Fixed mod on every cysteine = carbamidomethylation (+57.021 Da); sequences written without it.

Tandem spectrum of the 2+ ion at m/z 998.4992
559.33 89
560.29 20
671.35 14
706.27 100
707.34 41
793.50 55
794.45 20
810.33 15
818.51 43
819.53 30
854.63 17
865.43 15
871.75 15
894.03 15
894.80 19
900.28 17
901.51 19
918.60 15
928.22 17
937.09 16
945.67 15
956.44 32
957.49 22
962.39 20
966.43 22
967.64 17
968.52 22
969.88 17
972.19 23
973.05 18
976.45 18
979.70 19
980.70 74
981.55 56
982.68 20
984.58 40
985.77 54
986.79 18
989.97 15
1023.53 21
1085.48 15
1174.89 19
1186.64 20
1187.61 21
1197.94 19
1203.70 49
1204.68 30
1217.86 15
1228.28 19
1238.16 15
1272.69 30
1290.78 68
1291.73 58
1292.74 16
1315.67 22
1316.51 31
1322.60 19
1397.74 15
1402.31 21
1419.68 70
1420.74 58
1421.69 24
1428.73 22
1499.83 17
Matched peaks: 559.33 y5; 706.27 y6 +F; 793.50 y7 +S; 956.44 y8 +Y; 1085.48 y9 +E; 1315.67 y11 +ET; 1428.73 y12 +L; 1499.83 y13 +A; 810.33 b8; 1203.70 b11 +TEY; 1290.78 b12 +S; 1023.53 b10-NH3; 1272.69 b12-H2O; 1419.68 b13-H2O; 1186.64 y10 or b11-NH3; 560.29 y5 M+1; 707.34 y6 M+1; 794.45 y7 M+1; 957.49 y8 M+1; 1204.68 b11 M+1; 1291.73 b12 M+1; 1420.74 b13-H2O M+1
Top hit: NVVAIALETEYSFPEADK
Reliability: 99%
Could also be: -
Error: +0.1 ppm; Share of listed intensity explained: 48%; Neutral mass: 1994.984 Da; Order taken from the database: N1-I5, P14-K18

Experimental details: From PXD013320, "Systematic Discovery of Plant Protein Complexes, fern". Species: Ceratopteris richardii. Sample details: run type: fraction series; material: frond extract; extract: native extract, size exclusion chromatography. The protease used was trypsin. The measurements were made on Orbitrap Fusion. Fragment masses are of low resolution, good to about 0.5 m/z.